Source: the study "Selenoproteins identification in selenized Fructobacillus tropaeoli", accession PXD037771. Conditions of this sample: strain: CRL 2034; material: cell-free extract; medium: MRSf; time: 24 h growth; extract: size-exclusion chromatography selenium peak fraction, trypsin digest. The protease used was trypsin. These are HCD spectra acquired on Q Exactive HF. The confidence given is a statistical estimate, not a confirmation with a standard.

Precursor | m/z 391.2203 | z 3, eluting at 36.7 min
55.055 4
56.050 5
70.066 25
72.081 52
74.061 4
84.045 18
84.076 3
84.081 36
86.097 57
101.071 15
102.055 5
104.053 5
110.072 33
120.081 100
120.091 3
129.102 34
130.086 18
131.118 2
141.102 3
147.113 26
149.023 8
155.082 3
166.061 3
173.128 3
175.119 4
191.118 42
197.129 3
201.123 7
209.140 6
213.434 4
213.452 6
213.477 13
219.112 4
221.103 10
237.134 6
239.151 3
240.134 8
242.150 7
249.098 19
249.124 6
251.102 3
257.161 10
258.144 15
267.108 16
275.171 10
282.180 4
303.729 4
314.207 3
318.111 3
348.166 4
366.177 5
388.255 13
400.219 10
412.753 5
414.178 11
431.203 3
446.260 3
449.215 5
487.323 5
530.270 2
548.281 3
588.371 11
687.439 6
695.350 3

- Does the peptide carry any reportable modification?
  Negative.

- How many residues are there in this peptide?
  The peptide is 10 residues long.

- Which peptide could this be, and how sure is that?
  AFEHVTVLQK [almost certain]

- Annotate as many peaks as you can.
  72.081 -> imm(V), 74.061 -> y1^2, 84.045 -> imm(E-18), 84.081 -> imm(K-17), 86.097 -> imm(L/I), 101.071 -> imm(Q), 102.055 -> imm(E), 110.072 -> imm(H), 120.081 -> imm(F), 129.102 -> y1-18, 130.086 -> y1-17, 147.113 -> y1, 173.128 -> internal VT-28, 191.118 -> a2, 201.123 -> internal VT, 209.140 -> internal HV-28, 219.112 -> b2, 237.134 -> internal HV, 242.150 -> internal LQ, 249.098 -> internal EH-18, 257.161 -> y2-18, 258.144 -> y2-17, 267.108 -> internal EH, 275.171 -> y2, 314.207 -> internal TVL, 348.166 -> internal EHV-18, 366.177 -> internal EHV, 388.255 -> y3, 412.753 -> y7^2, 414.178 -> internal FEH, 487.323 -> y4, 588.371 -> y5, 687.439 -> y6

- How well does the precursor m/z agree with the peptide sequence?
  The calculated m/z equals 391.2205; accordingly, the error equals -0.5 ppm.

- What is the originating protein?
  Ribosomal RNA small subunit methyltransferase H (rsmH, A0ABN9YL86), residues 2 to 11.

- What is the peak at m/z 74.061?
  mz=74.061; ion=y1^2; description=the last residue (K), charge 2+